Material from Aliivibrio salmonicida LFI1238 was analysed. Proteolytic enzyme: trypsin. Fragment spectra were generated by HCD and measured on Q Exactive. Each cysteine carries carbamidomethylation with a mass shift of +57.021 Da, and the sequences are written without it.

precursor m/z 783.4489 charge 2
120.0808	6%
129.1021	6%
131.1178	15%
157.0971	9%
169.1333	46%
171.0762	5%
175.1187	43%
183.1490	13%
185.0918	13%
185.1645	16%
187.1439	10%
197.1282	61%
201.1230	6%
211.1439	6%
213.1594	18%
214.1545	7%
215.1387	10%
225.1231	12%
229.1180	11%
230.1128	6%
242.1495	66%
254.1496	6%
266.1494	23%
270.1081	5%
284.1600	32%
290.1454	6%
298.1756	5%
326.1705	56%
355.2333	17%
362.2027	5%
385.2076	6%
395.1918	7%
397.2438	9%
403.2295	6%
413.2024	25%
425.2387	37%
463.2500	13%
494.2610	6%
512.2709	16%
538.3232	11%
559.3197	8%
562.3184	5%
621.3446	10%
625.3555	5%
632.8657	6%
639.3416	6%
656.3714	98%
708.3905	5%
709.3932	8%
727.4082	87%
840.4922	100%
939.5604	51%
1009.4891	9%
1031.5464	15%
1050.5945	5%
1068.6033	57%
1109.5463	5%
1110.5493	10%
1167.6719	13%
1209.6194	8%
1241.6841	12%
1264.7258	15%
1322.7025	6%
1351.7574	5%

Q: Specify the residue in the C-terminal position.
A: R, that is, arginine.

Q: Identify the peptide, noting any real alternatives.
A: LTSPVEVIAPGVIDR
Conf.: confident
Competing matches: none found

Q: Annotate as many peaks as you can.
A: y1 +R = 175.1187 | y2 +D = 290.1454 | y3 +I = 403.2295 | y5 +GV = 559.3197 | y6 +P = 656.3714 | y7 +A = 727.4082 | y8 +I = 840.4922 | y9 +V = 939.5604 | y10 +E = 1068.6033 | y11 +V = 1167.6719 | y12 +P = 1264.7258 | y12 2+ = 632.8657 | y13 +S = 1351.7574 | b2 +LT = 215.1387 | y6-NH3 = 639.3416 | y7-H2O = 709.3932 | y10-H2O = 1050.5945 | b2-H2O = 197.1282 | b3-H2O = 284.1600 | b7-H2O = 708.3905 | a2 = 187.1439 | GV-CO internal = 129.1021 | GV internal = 157.0971 | SP internal = 185.0918 | VI-CO internal = 185.1645 | VE-CO internal = 201.1230 | VI internal = 213.1594 | VE internal = 229.1180 | PGV internal = 254.1496 | PVE internal = 326.1705 | TSPV internal = 385.2076 | SPVE internal = 413.2024 | PVEV internal = 425.2387 | PVEVI internal = 538.3232
Apparently also in the isolation window: IQLVGDDLFVTNTK (2+), giving b2 = 242.1495 | b3 = 355.2333 | y3 = 362.2027 | y4 = 463.2500 | y5 = 562.3184 | y10 = 1109.5463